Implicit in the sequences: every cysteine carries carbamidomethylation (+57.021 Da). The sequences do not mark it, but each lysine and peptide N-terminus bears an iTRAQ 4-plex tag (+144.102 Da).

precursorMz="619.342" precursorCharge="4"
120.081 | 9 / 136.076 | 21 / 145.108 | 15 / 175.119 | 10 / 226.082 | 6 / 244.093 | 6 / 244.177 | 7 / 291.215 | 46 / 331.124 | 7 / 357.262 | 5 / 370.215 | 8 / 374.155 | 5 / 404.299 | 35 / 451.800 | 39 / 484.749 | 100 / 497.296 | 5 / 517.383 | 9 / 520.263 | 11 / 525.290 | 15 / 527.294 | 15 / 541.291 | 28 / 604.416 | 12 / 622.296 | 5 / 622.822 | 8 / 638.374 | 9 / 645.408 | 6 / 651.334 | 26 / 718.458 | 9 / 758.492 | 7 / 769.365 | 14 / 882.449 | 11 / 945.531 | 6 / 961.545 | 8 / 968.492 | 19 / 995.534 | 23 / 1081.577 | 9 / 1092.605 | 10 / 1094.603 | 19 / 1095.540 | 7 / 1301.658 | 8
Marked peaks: 136.076: immonium Y, 145.108: whole tag, 226.082: internal NE-H2O, 244.093: internal NE, 244.177: b1, 291.215: y1, 331.124: internal ENS, 370.215: b6(2+), 404.299: y2, 484.749: b9(2+), 497.296: a4, 517.383: y3, 525.290: b4, 541.291: b10(2+), 604.416: y4, 622.822: b11(2+), 638.374: b5, 651.334: b12(2+), 718.458: y5, 961.545: y7, 968.492: b9, 1081.577: b10, 1301.658: b12
Candidates, best first: {"VGSHITGGDIYGIVNENSLIK": "99%"}
Calculated monoisotopic mass: 2473.3420 Da; Intensity explained: 67%; Bonds covered: 14 of 20; Neutral mass: 2473.339 Da; Residues whose order the peaks leave open: G2-H4, G7-D9, I13-V14, N15-E16

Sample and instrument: Source species: Mus musculus. Sample details: material: sperm; itraq mix: Cmtm4 knockout and wild type. Proteins were proteolysed with trypsin. The mass spectrometer used for acquisition was Q Exactive.